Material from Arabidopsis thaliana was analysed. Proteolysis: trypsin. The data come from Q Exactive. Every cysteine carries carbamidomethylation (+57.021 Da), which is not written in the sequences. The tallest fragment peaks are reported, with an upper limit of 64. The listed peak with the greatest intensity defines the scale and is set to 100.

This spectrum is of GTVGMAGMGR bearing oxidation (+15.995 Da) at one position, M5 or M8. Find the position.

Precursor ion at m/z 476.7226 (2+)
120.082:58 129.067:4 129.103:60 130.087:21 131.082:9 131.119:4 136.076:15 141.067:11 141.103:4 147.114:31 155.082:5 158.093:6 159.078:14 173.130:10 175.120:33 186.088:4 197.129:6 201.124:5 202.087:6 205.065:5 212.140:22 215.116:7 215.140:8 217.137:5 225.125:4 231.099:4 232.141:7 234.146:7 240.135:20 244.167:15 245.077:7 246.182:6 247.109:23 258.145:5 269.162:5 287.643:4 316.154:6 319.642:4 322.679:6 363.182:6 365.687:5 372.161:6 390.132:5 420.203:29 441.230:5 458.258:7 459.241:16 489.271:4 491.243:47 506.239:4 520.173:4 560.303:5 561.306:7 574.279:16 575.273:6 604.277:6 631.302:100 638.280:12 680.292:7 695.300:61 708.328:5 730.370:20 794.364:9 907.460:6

With the modification on M5 there is a fit to y3 at 363.182, y4 at 420.203 and y5 at 491.243; with it on M8 there is not. Position of the modification: M5. Written out: GTVGM(+15.99)AGMGR.

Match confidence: near certain
Ions assigned: y7-CH4SO (631.302), y7 (695.300), y5 (491.243), y1 (175.120), y4 (420.203), y8-CH4SO (730.370), b3-H2O (240.135), y6-CH4SO (574.279), b2 (159.078), y6 (638.280), b2-H2O (141.067), a2 (131.082), y8 (794.364), y2 (232.141), y2-NH3 (215.116), y1-NH3 (158.093), y3 (363.182), b3 (258.145), y6-CH4SO²⁺ (287.643), y6²⁺ (319.642)